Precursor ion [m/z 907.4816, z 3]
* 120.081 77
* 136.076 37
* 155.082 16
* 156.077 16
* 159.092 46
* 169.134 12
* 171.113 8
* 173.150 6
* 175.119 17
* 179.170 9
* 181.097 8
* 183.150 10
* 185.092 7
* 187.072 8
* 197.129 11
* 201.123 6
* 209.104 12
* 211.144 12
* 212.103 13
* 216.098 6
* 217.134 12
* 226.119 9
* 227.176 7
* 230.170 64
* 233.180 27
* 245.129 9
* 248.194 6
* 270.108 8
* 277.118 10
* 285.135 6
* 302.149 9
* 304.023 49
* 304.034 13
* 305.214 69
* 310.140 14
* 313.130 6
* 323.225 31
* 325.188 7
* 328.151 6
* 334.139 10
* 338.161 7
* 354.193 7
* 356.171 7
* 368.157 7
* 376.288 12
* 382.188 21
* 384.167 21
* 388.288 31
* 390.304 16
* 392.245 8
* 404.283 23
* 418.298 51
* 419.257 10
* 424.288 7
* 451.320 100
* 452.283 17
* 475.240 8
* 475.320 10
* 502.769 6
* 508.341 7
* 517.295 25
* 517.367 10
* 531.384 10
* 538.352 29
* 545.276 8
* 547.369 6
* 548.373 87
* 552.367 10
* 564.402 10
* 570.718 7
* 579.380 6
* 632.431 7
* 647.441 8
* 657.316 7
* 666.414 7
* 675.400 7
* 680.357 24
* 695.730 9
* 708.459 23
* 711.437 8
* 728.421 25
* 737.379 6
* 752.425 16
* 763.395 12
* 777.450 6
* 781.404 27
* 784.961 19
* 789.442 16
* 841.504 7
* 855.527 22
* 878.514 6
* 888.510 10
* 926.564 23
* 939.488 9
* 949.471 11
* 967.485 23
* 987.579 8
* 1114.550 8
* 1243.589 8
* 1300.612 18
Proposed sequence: (tmtpro)-PDYTWFEGIPFHAFGISK(tmtpro) (near certain)
Formula: C120[13C]14H188N24[15N]4O32; Monoisotopic mass: 2719.4296 Da; Precursor mass error: -2.4 ppm; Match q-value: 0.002; Neutral mass: 2719.423 Da
Explained peaks: 120.081 is F immonium, 136.076 is Y immonium, 159.092 is W immonium, 305.214 is cleaved tag, 334.139 is int. FEG, 356.171 is int. FHA, 382.188 is int. PFH, 419.257 is y5-H2O++, 451.320 is y1, 517.295 is b2, 538.352 is y2, 657.316 is int. PFHAFG, 680.357 is b3, 708.459 is y4, 763.395 is b4-H2O, 781.404 is b4, 855.527 is y5, 926.564 is y6, 939.488 is a5, 949.471 is b5-H2O, 967.485 is b5, 1114.550 is b6, 1243.589 is b7, 1300.612 is b8

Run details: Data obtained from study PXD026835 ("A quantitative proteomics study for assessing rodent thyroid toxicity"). Derived from Rattus norvegicus. Tissue lysed in RIPA buffer with inhibitors; SP3 digestion with trypsin; TMTpro 16-plex labelling; two fractions; nano-LC (UltiMate 3000, NanoMate ESI) on Q Exactive HF, top-15 data-dependent acquisition. Sample conditions: strain: Wistar (RjHan:WI), male; material: liver; fraction: 1. Cleaved with trypsin. MS instrument: Q Exactive HF | fragmentation: HCD.